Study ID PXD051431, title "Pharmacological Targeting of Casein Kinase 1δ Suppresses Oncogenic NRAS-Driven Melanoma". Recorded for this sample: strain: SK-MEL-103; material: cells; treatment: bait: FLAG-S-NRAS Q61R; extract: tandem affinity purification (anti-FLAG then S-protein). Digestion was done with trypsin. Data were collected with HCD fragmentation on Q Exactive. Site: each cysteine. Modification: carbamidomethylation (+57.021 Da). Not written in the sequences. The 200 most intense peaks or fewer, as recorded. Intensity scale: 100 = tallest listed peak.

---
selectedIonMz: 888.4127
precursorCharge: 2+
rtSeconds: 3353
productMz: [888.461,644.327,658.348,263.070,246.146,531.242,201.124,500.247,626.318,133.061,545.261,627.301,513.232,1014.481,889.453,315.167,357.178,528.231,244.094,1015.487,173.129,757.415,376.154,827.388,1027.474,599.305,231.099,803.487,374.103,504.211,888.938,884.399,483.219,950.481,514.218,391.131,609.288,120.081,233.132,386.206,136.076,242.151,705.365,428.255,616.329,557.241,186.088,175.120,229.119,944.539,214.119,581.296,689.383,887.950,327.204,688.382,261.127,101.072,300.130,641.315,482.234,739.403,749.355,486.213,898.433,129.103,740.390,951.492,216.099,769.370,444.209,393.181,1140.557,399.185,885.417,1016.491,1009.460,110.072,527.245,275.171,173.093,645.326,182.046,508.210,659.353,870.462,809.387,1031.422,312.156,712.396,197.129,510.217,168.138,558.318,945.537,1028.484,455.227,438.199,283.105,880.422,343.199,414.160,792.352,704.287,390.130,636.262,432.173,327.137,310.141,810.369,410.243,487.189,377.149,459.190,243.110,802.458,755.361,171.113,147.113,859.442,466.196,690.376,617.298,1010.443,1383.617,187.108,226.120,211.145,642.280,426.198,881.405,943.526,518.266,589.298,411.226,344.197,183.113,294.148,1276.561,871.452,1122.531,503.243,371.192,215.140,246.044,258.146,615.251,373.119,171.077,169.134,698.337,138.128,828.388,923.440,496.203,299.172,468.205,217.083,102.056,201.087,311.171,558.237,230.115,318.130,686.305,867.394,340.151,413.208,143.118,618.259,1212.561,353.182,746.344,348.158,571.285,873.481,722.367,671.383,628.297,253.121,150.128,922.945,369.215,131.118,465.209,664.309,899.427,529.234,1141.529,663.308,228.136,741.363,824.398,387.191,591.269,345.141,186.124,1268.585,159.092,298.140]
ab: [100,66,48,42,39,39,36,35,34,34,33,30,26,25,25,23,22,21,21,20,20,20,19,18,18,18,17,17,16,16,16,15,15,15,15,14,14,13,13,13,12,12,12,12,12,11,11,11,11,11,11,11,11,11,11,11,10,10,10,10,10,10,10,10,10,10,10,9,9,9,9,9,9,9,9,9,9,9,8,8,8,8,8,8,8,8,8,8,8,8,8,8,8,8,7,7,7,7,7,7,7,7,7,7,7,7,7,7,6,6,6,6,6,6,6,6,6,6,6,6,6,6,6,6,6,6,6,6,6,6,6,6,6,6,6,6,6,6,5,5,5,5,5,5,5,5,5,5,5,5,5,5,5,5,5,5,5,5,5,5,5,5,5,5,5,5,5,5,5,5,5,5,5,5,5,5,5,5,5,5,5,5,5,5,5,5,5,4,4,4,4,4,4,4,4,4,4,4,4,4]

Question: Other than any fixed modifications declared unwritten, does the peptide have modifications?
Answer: Yes, specifically oxidation on M14.

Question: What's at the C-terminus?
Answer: Asparagine [N].

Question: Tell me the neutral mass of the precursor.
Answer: 1774.811 Da, calculated as (m/z − 1.00728) × 2.

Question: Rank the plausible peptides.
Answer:
* SLGQNPTEAELQDM[+15.9949]IN, confident

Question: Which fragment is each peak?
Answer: 101.072 is immonium Q, 102.056 is immonium E, 133.061 is y1+, 173.129 is a2+, 183.113 is b2-H2O+, 201.124 is b2+, 228.136 is y2-H2O+, 229.119 is y2-NH3+, 246.146 is y2+, 258.146 is b3+, 299.172 is int. LGQ, 300.130 is int. GQN, 353.182 is int. ELQ-H2O, 357.178 is int. LQD, 371.192 is int. ELQ, 376.154 is y3-NH3+, 386.206 is b4+, 391.131 is int. QDM[+15.9949], 393.181 is y3+, 399.185 is int. PTEA, 444.209 is y4-CH4SO+, 482.234 is b5-H2O+, 483.219 is b5-NH3+, 500.247 is b5+, 504.211 is int. LQDM[+15.9949], 508.210 is y4+, 528.231 is int. PTEAE, 529.234 is int. PTEAE iso1, 618.259 is y5-H2O+, 636.262 is y5+, 641.315 is int. PTEAEL, 749.355 is y6+, 809.387 is b8-H2O+, 810.369 is b8-NH3+, 827.388 is b8+, 828.388 is b8+ iso1, 880.422 is b9-H2O+, 881.405 is b9-NH3+, 898.433 is b9+, 1009.460 is b10-H2O+, 1010.443 is b10-NH3+, 1014.481 is y9-CH4SO+, 1015.487 is y9-CH4SO+ iso1, 1016.491 is y9-CH4SO+ iso2, 1027.474 is b10+, 1028.484 is b10+ iso1, 1122.531 is b11-H2O+, 1140.557 is b11+, 1276.561 is y11+

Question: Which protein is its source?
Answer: Calmodulin-1 (CALM1, P0DP23), residues 39 to 54.

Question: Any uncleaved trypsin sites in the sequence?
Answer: Zero missed sites.

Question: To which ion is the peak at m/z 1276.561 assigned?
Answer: That peak, m/z 1276.561, is y11+: the last 11 residues (PTEAELQDMIN), charge 1+.